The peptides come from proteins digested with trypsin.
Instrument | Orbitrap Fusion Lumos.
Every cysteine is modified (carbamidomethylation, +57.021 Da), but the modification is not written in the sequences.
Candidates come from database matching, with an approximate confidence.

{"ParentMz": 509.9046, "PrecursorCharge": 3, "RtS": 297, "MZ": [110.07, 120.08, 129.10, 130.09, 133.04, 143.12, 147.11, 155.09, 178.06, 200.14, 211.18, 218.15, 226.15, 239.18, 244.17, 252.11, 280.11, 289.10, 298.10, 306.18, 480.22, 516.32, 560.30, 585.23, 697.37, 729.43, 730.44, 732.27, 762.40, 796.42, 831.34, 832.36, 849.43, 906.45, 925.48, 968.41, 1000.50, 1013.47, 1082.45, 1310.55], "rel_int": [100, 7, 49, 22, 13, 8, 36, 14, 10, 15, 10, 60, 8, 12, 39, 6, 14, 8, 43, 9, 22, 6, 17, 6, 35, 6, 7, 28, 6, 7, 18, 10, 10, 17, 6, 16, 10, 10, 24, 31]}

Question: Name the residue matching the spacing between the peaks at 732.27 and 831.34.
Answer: Gap: 99.07 | Match: valine (V) | Residue mass: 99.07

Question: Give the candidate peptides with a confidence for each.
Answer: HCFGTEVHNLDAK
Reliability: 99%

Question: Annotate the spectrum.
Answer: 147.11 -> y1 +K | 218.15 -> y2 +A | 560.30 -> y5 +NLD | 697.37 -> y6 +H | 796.42 -> y7 +V | 925.48 -> y8 +E | 298.10 -> b2 +HC | 732.27 -> b6 | 831.34 -> b7 +V | 968.41 -> b8 +H | 1082.45 -> b9 +N | 1310.55 -> b11 +LD | 129.10 -> y1-H2O | 130.09 -> y1-NH3 | 200.14 -> y2-H2O | 585.23 -> b5-H2O | 252.11 -> int HN | 480.22 -> int EVHN | 110.07 -> H immonium | 120.08 -> F immonium | 133.04 -> C(cam) immonium